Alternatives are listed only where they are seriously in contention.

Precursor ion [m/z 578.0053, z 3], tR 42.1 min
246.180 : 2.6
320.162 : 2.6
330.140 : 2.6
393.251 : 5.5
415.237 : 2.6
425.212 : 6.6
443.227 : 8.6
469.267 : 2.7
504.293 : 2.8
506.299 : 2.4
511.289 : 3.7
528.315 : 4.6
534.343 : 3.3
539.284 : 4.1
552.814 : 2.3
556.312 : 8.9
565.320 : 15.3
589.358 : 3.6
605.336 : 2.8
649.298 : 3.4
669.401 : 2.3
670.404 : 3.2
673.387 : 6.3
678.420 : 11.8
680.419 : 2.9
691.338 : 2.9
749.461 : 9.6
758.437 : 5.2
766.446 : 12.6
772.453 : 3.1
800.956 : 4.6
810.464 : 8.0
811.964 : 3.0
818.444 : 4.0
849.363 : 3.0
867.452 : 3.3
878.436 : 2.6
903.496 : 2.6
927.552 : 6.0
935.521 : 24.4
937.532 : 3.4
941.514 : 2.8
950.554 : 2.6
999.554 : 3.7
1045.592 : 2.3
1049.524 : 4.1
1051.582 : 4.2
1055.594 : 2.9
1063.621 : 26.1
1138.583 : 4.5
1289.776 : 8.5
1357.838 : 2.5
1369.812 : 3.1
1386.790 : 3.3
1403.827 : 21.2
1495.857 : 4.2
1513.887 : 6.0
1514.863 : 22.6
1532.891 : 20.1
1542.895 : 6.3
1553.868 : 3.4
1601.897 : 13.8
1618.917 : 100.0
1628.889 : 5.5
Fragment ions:
y2	246.180
y3	393.251
y6	678.420
y7	749.461
y9	935.521
y10	1063.621
y12	1289.776
y13	1403.827
y14^2+	766.446
y15	1618.917
b4	443.227
b5	556.312
b6	669.401
y10-H2O	1045.592
y13-NH3	1386.790
y14-H2O	1513.887
y14-NH3	1514.863
y15-NH3	1601.897
y15-H2O^2+	800.956
b4-H2O	425.212
b5-NH3	539.284
a5	528.315
int TAF	320.162
int SQN	330.140
Best match: LSQNLLKGEALTAFVK, confident
Modified residues: none
Elemental formula: C79H134N20O23
Calculated monoisotopic mass: 1730.9931 Da
Error: +0.6 ppm
Order taken from the database: G8-E9, L11-A13, V15-K16

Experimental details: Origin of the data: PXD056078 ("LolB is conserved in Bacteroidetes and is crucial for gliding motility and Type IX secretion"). Species of origin: Flavobacterium johnsoniae. Protease: trypsin. Acquired on timsTOF Pro.